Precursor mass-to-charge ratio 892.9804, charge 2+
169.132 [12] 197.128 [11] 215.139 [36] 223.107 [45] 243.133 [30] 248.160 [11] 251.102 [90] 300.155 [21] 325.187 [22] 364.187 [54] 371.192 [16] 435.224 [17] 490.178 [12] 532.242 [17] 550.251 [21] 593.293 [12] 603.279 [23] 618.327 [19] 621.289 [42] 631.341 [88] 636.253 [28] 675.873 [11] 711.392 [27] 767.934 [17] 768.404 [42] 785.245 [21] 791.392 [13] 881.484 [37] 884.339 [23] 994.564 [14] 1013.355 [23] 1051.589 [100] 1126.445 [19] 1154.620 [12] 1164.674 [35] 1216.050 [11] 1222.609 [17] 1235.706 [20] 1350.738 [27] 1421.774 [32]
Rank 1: SYIADAIGILHPNATTK - very strong
Modified residues: none
Chemical formula: C80H129N21O25
Calculated mass: 1783.9468 Da
Intensity explained: 75%
Stretches of unproven order: S1-Y2, P12-T15, T16-K17
Peak identities: 248.160 is y2, 631.341 is y6, 768.404 is y7, 881.484 is y8, 994.564 is y9, 1051.589 is y10, 1164.674 is y11, 1235.706 is y12, 1350.738 is y13, 675.873 is y13(2+), 1421.774 is y14, 711.392 is y14(2+), 767.934 is y15(2+), 251.102 is b2, 364.187 is b3, 435.224 is b4, 550.251 is b5, 621.289 is b6, 791.392 is b8, 1154.620 is b11, 532.242 is b5-18, 603.279 is b6-18, 223.107 is a2, 593.293 is a6, 300.155 is internal IAD, 371.192 is internal IADA

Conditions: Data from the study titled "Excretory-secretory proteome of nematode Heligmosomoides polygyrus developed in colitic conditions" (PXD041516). Material from Heligmosomoides polygyrus bakeri was analysed. Sample details: material: excretory-secretory products; time: L4 stage (6 days post infection). The proteins were cleaved with trypsin. Tandem mass spectra were obtained on LTQ Orbitrap Elite.